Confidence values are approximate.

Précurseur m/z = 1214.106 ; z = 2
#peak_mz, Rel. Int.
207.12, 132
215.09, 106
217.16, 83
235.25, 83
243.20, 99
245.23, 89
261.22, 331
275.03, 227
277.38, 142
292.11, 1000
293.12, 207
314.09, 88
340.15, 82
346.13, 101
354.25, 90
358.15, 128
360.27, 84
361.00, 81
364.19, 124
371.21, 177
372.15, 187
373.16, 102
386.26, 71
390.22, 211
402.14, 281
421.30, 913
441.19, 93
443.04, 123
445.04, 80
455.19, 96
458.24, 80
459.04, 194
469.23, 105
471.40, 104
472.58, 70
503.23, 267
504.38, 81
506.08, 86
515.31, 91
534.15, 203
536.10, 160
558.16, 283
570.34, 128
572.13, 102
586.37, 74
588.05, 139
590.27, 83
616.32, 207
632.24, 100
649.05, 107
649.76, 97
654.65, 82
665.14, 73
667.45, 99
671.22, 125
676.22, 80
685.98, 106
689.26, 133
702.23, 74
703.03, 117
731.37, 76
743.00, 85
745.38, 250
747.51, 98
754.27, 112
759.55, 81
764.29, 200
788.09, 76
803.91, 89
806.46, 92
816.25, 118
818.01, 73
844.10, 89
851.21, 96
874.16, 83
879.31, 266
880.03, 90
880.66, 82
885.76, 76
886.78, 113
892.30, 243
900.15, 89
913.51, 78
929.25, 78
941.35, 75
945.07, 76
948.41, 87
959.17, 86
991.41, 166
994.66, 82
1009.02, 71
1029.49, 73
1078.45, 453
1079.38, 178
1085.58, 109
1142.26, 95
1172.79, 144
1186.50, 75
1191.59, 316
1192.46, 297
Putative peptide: YQELDDDPFILSVFELLENK
Est. probability: 0.99
Mods: none
Formula: C112H167N23O37
Matched intensity: 43%
Bond coverage: 14 of 19
Organism: Bacillus subtilis
Matched peaks:
| m/z | ion |
|---|---|
| 261.22 | y2 +NK |
| 390.22 | y3 +E |
| 503.23 | y4 +L |
| 616.32 | y5 +L |
| 745.38 | y6 +E |
| 892.30 | y7 +F |
| 991.41 | y8 +V |
| 1078.45 | y9 +S |
| 1191.59 | y10 +L |
| 292.11 | b2 +YQ |
| 421.30 | b3 +E |
| 534.15 | b4 +L |
| 764.29 | b6 +DD |
| 879.31 | b7 +D |
| 372.15 | y3-H2O |
| 275.03 | b2-NH3 |
| 632.24 | b5-NH3 |
| 948.41 | a8 |
| 504.38 | y4 13C |
| 1079.38 | y9 13C |
| 1192.46 | y10 13C |

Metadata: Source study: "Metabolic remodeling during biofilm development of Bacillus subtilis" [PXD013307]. The biological source of the sample is Bacillus subtilis subsp. subtilis NCIB 3610 = ATCC 6051 = DSM 10. Sample details: strain: NCIB 3610; material: pellicle biofilm cells; time: 28 h. Proteolysis was carried out with trypsin. Peptide fragmentation: HCD. Fragments were measured at unit resolution, so match them within 0.5 m/z.